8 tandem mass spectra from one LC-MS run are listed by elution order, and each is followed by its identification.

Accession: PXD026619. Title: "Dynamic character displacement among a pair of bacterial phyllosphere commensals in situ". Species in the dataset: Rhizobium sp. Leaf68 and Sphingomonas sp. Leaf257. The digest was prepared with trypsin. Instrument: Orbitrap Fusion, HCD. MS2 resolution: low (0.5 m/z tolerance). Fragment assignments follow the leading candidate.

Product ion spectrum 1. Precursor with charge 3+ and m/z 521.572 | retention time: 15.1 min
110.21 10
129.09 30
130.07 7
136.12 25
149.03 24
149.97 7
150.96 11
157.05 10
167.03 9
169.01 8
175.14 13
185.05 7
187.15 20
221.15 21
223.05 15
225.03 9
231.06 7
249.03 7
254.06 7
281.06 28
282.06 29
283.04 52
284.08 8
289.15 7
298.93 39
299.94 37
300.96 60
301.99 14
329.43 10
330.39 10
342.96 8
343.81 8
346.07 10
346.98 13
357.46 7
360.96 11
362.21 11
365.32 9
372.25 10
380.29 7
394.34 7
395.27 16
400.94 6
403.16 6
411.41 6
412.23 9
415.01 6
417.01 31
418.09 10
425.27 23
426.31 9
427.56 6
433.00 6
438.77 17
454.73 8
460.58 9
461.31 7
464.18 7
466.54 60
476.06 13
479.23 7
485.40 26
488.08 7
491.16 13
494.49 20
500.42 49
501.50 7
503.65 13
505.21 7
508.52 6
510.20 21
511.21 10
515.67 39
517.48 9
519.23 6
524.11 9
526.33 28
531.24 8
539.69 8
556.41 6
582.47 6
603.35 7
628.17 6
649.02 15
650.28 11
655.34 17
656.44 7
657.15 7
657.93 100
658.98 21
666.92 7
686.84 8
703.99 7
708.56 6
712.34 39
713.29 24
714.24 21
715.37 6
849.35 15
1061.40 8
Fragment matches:
| m/z | ion |
|---|---|
| 175.14 | y1 |
| 526.33 | y4 |
| 655.34 | y5 |
| 712.34 | y6 |
| 849.35 | y7 |
| 1061.40 | y9 |
| 531.24 | y9 2+ |
| 657.93 | y11 2+ |
| 708.56 | y12 2+ |
| 249.03 | b2 |
| 346.07 | b3 |
| 454.73 | b8 2+ |
| 519.23 | b9 2+ |
| 157.05 | y1-H2O |
| 231.06 | b2-H2O |
| 221.15 | a2 |
| 425.27 | y3 or y7 2+ |
| 515.67 | precursor-H2O 3+ |
| 110.21 | imm. H |
| 136.12 | imm. Y |
| 656.44 | y5 M+1 |
| 713.29 | y6 M+1 |
Rank 1: M[Oxidation]TPRPDHGETSYR (99%)
PTMs: oxidation on M1
Bonds covered: 9 of 12
From protein: SDR family oxidoreductase (N4G62_01790, A0ABU5LLE8)
Precursor neutral mass: 1561.694 Da

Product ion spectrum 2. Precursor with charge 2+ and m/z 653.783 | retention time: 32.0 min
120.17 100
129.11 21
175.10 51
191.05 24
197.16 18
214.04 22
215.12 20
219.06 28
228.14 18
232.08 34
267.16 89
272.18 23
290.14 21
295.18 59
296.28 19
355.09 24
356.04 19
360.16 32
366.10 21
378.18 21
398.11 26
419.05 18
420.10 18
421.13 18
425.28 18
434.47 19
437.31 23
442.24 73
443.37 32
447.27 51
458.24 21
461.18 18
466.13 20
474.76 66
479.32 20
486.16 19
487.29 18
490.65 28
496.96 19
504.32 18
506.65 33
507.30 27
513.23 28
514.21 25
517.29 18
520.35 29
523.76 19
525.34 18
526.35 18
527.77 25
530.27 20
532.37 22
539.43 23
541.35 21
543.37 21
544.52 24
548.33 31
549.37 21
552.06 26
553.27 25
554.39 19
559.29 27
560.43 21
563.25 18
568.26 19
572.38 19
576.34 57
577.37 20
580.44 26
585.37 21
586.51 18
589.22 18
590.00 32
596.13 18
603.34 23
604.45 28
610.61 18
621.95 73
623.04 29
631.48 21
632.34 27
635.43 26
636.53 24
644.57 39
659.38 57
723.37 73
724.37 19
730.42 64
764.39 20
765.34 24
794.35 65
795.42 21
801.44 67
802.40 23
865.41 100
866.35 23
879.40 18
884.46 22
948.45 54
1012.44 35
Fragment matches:
| m/z | ion |
|---|---|
| 175.10 | y1 |
| 232.08 | y2 |
| 360.16 | y3 |
| 447.27 | y4 |
| 576.34 | y5 |
| 723.37 | y6 |
| 794.35 | y7 |
| 865.41 | y8 |
| 1012.44 | y9 |
| 506.65 | y9 2+ |
| 580.44 | y10 2+ |
| 295.18 | b2 |
| 442.24 | b3 |
| 513.23 | b4 |
| 559.29 | y5-NH3 |
| 267.16 | a2 |
| 644.57 | precursor-H2O 2+ |
| 577.37 | y5 M+1 |
| 724.37 | y6 M+1 |
| 795.42 | y7 M+1 |
| 866.35 | y8 M+1 |
Rank 1: FFM[Oxidation]AAM[Oxidation]ESQGR (99%)
PTMs: oxidation on M3 and oxidation on M6
Bonds covered: 10 of 10
Precursor neutral mass: 1305.551 Da

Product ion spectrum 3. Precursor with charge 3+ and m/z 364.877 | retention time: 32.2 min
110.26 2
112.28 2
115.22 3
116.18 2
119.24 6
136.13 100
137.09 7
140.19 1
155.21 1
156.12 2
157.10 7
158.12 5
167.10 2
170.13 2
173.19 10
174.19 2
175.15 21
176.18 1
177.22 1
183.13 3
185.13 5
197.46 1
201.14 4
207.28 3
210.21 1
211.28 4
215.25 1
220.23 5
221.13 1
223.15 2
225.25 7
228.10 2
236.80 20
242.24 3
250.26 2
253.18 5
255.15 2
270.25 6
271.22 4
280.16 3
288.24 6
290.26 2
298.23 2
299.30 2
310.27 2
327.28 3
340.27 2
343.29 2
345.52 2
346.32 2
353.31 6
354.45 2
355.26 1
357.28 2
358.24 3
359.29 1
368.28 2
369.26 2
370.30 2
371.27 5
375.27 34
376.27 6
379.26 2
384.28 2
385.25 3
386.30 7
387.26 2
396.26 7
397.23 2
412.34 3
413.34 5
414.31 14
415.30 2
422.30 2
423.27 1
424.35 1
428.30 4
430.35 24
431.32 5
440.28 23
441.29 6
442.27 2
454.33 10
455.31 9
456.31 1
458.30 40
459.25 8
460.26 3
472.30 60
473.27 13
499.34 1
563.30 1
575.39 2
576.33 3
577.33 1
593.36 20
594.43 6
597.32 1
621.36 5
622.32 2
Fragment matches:
| m/z | ion |
|---|---|
| 175.15 | y1 |
| 288.24 | y2 |
| 375.27 | y3 |
| 472.30 | y4 |
| 236.80 | y4 2+ |
| 371.27 | b3 |
| 458.30 | b4 |
| 621.36 | b5 |
| 454.33 | y4-H2O |
| 253.18 | b2-NH3 |
| 440.28 | b4-H2O |
| 242.24 | a2 |
| 343.29 | a3 |
| 430.35 | a4 |
| 136.13 | imm. Y |
| 376.27 | y3 M+1 |
| 459.25 | b4 M+1 |
| 473.27 | y4 M+1 |
| 622.32 | b5 M+1 |
Rank 1: RLTSYPSIR (99%)
PTMs: none
Bonds covered: 6 of 8
Precursor neutral mass: 1091.609 Da

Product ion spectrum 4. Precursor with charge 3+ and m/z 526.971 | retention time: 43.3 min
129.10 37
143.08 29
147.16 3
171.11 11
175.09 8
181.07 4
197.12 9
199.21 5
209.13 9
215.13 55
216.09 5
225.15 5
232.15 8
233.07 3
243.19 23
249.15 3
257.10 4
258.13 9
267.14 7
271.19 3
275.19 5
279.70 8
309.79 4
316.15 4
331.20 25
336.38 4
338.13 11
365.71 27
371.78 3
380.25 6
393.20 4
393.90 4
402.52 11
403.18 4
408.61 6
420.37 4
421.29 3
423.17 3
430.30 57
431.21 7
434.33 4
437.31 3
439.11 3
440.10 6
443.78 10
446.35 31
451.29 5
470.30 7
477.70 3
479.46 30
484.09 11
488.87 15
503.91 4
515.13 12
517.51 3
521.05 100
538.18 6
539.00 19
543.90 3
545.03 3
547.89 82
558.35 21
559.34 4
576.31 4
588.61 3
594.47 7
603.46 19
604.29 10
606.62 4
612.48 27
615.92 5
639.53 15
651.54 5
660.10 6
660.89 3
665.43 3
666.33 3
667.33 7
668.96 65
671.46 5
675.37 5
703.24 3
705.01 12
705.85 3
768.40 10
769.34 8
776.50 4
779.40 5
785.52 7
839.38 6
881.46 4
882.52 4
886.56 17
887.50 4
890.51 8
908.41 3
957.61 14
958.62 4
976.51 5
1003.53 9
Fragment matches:
| m/z | ion |
|---|---|
| 175.09 | y1 |
| 232.15 | y2 |
| 331.20 | y3 |
| 430.30 | y4 |
| 558.35 | y5 |
| 671.46 | y6 |
| 785.52 | y7 |
| 886.56 | y8 |
| 443.78 | y8 2+ |
| 957.61 | y9 |
| 479.46 | y9 2+ |
| 547.89 | y10 2+ |
| 365.71 | y10 3+ |
| 612.48 | y11 2+ |
| 668.96 | y12 2+ |
| 484.09 | y13 3+ |
| 243.19 | b2 |
| 908.41 | b8 |
| 539.00 | y10-H2O 2+ |
| 603.46 | y11-H2O 2+ |
| 225.15 | b2-H2O |
| 675.37 | b6-H2O |
| 1003.53 | b9-H2O |
| 215.13 | a2 |
| 338.13 | b3-H2O or b6-H2O 2+ |
| 446.35 | y12 3+ or b8-NH3 2+ |
| 521.05 | precursor-H2O 3+ |
| 431.21 | y4 M+1 |
| 559.34 | y5 M+1 |
| 887.50 | y8 M+1 |
| 958.62 | y9 M+1 |
Rank 1: EILEHATNLKVVGR (99%)
PTMs: none
Bonds covered: 13 of 13
Precursor neutral mass: 1577.891 Da

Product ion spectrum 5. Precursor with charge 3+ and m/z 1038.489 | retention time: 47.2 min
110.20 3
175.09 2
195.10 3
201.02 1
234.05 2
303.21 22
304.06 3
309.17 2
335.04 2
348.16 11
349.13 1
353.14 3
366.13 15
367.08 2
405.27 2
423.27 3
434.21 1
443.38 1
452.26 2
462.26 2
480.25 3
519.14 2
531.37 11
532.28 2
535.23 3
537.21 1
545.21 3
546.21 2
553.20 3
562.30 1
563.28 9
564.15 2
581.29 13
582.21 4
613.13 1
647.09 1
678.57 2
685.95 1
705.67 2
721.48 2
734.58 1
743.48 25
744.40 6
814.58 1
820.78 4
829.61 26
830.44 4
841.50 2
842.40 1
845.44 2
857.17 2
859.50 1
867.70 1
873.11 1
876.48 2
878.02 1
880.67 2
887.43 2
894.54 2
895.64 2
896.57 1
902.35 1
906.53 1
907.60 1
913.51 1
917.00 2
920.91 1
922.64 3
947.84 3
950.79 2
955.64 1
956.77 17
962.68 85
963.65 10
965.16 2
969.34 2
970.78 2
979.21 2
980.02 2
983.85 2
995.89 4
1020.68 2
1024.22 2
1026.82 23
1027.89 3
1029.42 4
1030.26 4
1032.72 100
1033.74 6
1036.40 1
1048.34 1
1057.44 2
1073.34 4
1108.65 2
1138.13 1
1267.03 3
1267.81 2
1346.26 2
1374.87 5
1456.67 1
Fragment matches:
| m/z | ion |
|---|---|
| 175.09 | y1 |
| 303.21 | y3 |
| 531.37 | y5 |
| 1057.44 | y10 |
| 743.48 | y14 2+ |
| 829.61 | y16 2+ |
| 922.64 | y18 2+ |
| 979.21 | y19 2+ |
| 1073.34 | y21 2+ |
| 1108.65 | y22 2+ |
| 1267.03 | y25 2+ |
| 1346.26 | y27 2+ |
| 1374.87 | y28 2+ |
| 962.68 | y29 3+ |
| 366.13 | b3 |
| 423.27 | b4 |
| 480.25 | b5 |
| 581.29 | b6 |
| 969.34 | b10 |
| 965.16 | b20 2+ |
| 348.16 | b3-H2O |
| 405.27 | b4-H2O |
| 462.26 | b5-H2O |
| 563.28 | b6-H2O |
| 1032.72 | precursor-H2O 3+ |
| 110.20 | imm. H |
| 367.08 | b3 M+1 |
| 532.28 | y5 M+1 |
| 564.15 | b6-H2O M+1 |
| 582.21 | b6 M+1 |
Rank 1: EVHGGTPYGASTLADGDGSRQPSQVDLDGAR (99%)
PTMs: none
Bonds covered: 16 of 30
Precursor neutral mass: 3112.445 Da

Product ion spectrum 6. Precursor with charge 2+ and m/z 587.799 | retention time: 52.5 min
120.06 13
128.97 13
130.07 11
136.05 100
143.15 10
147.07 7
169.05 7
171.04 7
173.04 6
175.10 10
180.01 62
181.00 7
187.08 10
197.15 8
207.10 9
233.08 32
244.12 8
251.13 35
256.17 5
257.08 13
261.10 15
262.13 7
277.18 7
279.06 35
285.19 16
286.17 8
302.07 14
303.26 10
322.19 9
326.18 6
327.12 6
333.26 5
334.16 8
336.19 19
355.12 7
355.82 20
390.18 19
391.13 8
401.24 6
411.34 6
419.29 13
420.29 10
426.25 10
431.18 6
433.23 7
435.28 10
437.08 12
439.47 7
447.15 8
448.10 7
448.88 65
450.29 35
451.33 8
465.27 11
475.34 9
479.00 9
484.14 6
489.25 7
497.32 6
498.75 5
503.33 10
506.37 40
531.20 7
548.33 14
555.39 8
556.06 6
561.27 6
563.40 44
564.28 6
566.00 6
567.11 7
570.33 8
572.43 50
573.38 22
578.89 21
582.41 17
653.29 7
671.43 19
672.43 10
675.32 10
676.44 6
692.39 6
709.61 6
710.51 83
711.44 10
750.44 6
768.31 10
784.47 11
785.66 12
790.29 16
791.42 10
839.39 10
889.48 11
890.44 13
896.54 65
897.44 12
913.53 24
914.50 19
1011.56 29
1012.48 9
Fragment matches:
| m/z | ion |
|---|---|
| 147.07 | y1 |
| 303.26 | y2 |
| 450.29 | y3 |
| 563.40 | y4 |
| 710.51 | y5 |
| 355.82 | y5 2+ |
| 839.39 | y6 |
| 896.54 | y7 |
| 448.88 | y7 2+ |
| 1011.56 | y8 |
| 506.37 | y8 2+ |
| 279.06 | b2 |
| 336.19 | b3 |
| 465.27 | b4 |
| 285.19 | y2-H2O |
| 433.23 | y3-NH3 |
| 261.10 | b2-H2O |
| 447.15 | b4-H2O |
| 251.13 | a2 |
| 578.89 | precursor-H2O 2+ |
| 120.06 | imm. F |
| 451.33 | y3 M+1 |
| 564.28 | y4 M+1 |
| 711.44 | y5 M+1 |
| 897.44 | y7 M+1 |
| 1012.48 | y8 M+1 |
Rank 1: YDGEFIFRK (99%)
PTMs: none
Bonds covered: 8 of 8
Precursor neutral mass: 1173.583 Da

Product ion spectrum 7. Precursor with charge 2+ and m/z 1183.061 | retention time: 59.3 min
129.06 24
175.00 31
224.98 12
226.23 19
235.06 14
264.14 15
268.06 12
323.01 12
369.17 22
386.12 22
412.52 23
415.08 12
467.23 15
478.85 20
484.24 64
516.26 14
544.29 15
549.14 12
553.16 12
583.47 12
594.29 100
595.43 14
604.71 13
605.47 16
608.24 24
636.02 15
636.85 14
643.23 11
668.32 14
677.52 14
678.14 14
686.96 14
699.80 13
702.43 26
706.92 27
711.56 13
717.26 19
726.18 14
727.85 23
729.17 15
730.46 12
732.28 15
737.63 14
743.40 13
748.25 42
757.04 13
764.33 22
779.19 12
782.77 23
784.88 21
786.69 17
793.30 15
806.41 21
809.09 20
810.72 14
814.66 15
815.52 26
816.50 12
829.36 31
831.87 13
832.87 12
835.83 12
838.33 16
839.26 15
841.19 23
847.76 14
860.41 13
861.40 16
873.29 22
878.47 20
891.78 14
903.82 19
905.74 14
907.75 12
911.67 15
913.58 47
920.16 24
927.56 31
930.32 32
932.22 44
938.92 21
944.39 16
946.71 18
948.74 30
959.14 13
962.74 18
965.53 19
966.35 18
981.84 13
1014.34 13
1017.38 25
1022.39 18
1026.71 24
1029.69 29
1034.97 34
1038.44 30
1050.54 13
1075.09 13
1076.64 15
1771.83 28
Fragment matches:
| m/z | ion |
|---|---|
| 175.00 | y1 |
| 594.29 | y5 |
| 838.33 | y7 |
| 369.17 | b3 |
| 484.24 | b4 |
| 583.47 | b5 |
| 913.58 | b8 |
| 829.36 | b14 2+ |
| 1771.83 | b15 |
| 467.23 | b4-NH3 |
| 129.06 | a1 |
| 595.43 | y5 M+1 |
Rank 1: RLVDVSQDC[Carbamidomethyl]VIIEEDC[Carbamidomethyl]GTTR (99%)
PTMs: carbamidomethylation on C9 and carbamidomethylation on C16
Bonds covered: 8 of 19
From protein: DNA-directed RNA polymerase subunit beta' (rpoC, A0A147I2Q2)
Precursor neutral mass: 2364.107 Da

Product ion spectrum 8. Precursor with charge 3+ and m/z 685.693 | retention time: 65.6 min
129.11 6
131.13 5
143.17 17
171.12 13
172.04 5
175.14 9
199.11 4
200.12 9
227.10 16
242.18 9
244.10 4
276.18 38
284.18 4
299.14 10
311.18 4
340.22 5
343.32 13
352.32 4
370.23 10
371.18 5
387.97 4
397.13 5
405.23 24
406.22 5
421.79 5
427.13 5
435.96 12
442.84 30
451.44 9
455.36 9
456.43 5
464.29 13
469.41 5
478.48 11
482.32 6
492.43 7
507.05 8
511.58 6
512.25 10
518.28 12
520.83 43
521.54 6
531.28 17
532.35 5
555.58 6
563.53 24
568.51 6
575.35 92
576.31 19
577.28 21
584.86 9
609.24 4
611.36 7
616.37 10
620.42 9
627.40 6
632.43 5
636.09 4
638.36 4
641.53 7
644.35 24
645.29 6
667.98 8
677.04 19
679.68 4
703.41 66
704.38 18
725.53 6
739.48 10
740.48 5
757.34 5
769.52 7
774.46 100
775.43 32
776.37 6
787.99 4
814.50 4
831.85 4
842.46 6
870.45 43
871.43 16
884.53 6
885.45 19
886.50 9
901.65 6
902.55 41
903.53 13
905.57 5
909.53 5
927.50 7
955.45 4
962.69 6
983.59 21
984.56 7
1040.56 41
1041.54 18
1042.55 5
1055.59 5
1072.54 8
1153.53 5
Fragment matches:
| m/z | ion |
|---|---|
| 175.14 | y1 |
| 276.18 | y2 |
| 405.23 | y3 |
| 518.28 | y4 |
| 575.35 | y5 |
| 703.41 | y6 |
| 774.46 | y7 |
| 902.55 | y8 |
| 1072.54 | y10 |
| 905.57 | y16 2+ |
| 962.69 | y17 2+ |
| 531.28 | b4 |
| 644.35 | b5 |
| 870.45 | b7 |
| 435.96 | b7 2+ |
| 983.59 | b8 |
| 1040.56 | b9 |
| 520.83 | b9 2+ |
| 577.28 | b10 2+ |
| 641.53 | b11 2+ |
| 677.04 | b12 2+ |
| 769.52 | b14 2+ |
| 884.53 | y8-H2O |
| 885.45 | y8-NH3 |
| 1055.59 | y10-NH3 |
| 667.98 | b12-H2O 2+ |
| 616.37 | a5 |
| 842.46 | a7 |
| 512.25 | b9-NH3 2+ or b9-H2O 2+ |
| 406.22 | y3 M+1 |
| 532.35 | b4 M+1 |
| 576.31 | y5 M+1 |
| 645.29 | b5 M+1 |
| 704.38 | y6 M+1 |
| 775.43 | y7 M+1 |
| 871.43 | b7 M+1 |
| 886.50 | y8-NH3 M+1 |
| 903.53 | y8 M+1 |
| 984.56 | b8 M+1 |
| 1041.54 | b9 M+1 |
Rank 1: MNERIPEIGLQAQGIETR (99%)
PTMs: none
Bonds covered: 15 of 17
From protein: Phosphoenolpyruvate carboxykinase (ATP) (pckA, A0ABU5LL47)
Precursor neutral mass: 2054.057 Da